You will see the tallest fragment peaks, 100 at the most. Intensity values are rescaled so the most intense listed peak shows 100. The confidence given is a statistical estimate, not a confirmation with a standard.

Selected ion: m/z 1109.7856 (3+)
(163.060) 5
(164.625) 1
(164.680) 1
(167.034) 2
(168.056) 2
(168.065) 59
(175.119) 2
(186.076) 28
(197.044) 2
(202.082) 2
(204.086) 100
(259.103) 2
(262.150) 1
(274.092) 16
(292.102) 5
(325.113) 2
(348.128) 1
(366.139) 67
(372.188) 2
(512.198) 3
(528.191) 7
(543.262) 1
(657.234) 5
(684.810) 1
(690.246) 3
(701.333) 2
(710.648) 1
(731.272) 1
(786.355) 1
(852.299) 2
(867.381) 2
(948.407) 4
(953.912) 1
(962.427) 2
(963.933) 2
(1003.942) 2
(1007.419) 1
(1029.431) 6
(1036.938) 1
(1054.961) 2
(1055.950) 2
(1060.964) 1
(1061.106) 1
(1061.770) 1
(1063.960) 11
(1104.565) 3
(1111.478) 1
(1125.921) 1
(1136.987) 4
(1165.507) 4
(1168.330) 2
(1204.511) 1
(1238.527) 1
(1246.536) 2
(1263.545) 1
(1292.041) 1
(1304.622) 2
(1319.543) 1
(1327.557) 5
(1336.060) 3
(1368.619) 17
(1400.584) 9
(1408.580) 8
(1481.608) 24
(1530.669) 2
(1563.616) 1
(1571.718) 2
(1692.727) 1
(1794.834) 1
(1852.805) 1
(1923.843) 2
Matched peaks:
168.065: oxonium HexNAc-2H2O
175.119: y1
186.076: oxonium HexNAc-H2O
202.082: b2
204.086: oxonium HexNAc
259.103: b3
262.150: y2
366.139: oxonium HexHexNAc
372.188: b4
512.198: oxonium HexHexNAcFuc
528.191: oxonium Hex2HexNAc
543.262: y5
701.333: y7
962.427: Y0++
1063.960: Y1++
1111.478: y11-NH3
1136.987: Y1+Fuc++
1165.507: Y2++
1238.527: Y2+Fuc++
1246.536: Y3++
1327.557: Y4++
1408.580: Y5++
1923.843: Y0
Proposed peptides:
#1 NSGLYTC(+57.02)QANNSASGHSR plus an N-glycan near 1404 Da; its composition is open [very likely]
Precursor neutral mass: 3326.335 Da

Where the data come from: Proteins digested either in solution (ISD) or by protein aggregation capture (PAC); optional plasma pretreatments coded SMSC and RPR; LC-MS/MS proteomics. Digestion protease: trypsin. Which fragmentation method? HCD.